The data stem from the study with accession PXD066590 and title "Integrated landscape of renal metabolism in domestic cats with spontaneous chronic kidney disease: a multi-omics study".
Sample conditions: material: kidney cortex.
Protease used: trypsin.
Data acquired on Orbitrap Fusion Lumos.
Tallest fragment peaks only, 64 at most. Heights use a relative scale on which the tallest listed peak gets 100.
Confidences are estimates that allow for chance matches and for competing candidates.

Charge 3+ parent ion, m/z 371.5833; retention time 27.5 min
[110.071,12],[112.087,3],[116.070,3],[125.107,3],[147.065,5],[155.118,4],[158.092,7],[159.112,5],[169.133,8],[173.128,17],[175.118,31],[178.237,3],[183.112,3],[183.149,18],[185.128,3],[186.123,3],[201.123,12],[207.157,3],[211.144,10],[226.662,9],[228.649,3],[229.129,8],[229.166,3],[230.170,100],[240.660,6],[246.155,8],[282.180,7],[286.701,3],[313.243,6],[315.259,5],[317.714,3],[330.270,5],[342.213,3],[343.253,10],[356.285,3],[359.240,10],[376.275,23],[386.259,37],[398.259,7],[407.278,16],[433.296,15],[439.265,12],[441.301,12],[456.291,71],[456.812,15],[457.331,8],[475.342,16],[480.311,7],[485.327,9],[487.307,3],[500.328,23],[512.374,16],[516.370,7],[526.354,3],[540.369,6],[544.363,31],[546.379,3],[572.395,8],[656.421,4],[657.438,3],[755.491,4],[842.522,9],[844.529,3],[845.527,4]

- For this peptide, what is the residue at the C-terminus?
  Arginine, i.e. R.

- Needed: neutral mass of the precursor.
  With 1.00728 as the proton mass, (m/z − 1.00728) × 3 = 1111.728 Da.

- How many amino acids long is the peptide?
  Its length is 8 residues.

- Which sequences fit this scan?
  LSVK[+229.1629]PLAR
Confidence: confident
Next best: n/a

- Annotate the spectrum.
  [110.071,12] ?,[112.087,3] Imm-R-NH3,[116.070,3] ?,[125.107,3] ?,[147.065,5] ?,[155.118,4] ?,[158.092,7] y1-NH3,[159.112,5] ?,[169.133,8] ?,[173.128,17] a2,[175.118,31] y1,[178.237,3] ?,[183.112,3] b2-H2O,[183.149,18] ?,[185.128,3] ?,[186.123,3] ?,[201.123,12] b2,[207.157,3] ?,[211.144,10] ?,[226.662,9] ?,[228.649,3] y4^2,[229.129,8] y2-NH3,[229.166,3] ?,[230.170,100] whole tag,[240.660,6] ?,[246.155,8] y2,[282.180,7] b3-H2O,[286.701,3] ?,[313.243,6] ?,[315.259,5] ?,[317.714,3] ?,[330.270,5] ?,[342.213,3] y3-NH3,[343.253,10] ?,[356.285,3] ?,[359.240,10] y3,[376.275,23] ?,[386.259,37] ?,[398.259,7] ?,[407.278,16] y5^2,[433.296,15] ?,[439.265,12] y4-NH3,[441.301,12] ?,[456.291,71] y4,[456.812,15] y6^2,[457.331,8] ?,[475.342,16] ?,[480.311,7] ?,[485.327,9] ?,[487.307,3] ?,[500.328,23] y7^2,[512.374,16] ?,[516.370,7] ?,[526.354,3] int(SVK[+229.1629]-H2O),[540.369,6] ?,[544.363,31] int(SVK[+229.1629]),[546.379,3] ?,[572.395,8] ?,[656.421,4] ?,[657.438,3] ?,[755.491,4] ?,[842.522,9] ?,[844.529,3] ?,[845.527,4] ?

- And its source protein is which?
  Acetyl-CoA acetyltransferase, mitochondrial (ACAT1, A0ABI7XE45), residues 304 to 311.

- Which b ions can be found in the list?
  b2.